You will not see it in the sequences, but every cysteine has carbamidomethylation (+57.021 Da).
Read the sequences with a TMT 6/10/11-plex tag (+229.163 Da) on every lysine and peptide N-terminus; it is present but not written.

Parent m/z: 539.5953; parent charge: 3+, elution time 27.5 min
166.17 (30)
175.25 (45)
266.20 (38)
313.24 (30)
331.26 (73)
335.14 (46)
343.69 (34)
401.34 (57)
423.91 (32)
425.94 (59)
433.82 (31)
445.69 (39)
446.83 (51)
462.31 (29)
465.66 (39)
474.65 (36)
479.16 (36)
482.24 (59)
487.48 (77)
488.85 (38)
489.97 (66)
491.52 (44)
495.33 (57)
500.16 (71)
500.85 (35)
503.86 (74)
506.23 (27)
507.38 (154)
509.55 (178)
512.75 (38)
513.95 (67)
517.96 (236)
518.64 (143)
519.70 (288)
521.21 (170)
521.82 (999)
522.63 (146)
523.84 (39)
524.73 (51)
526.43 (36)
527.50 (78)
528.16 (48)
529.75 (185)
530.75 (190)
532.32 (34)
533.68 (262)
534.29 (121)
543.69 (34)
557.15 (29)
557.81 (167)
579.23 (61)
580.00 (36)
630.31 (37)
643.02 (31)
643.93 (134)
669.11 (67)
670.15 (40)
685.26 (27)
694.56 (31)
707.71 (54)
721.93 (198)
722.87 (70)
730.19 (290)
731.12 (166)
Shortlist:
  QSSHCQEAERR	99%
PTMs: only the fixed ones
Calculated monoisotopic mass: 1615.7688 Da
Stretches of unproven order: Q1-S3, H4-E9
Identified fragments: p-H2O 3+ at 533.68, b10 2+ at 721.93, b9 2+ at 643.93, y2 at 331.26, y1 at 175.25, b3 at 532.32

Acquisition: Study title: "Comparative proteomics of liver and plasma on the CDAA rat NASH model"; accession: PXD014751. Sampled organism(s): Rattus norvegicus. Sample conditions: strain: Han Wistar (RjHan:WI); time: 12 weeks on diet; diet: CDAA and CSAA animals mixed in one TMT plex. enzyme=trypsin. Spectra were recorded on Orbitrap Fusion Lumos using CID fragmentation. Fragment masses are of low resolution, good to about 0.5 m/z.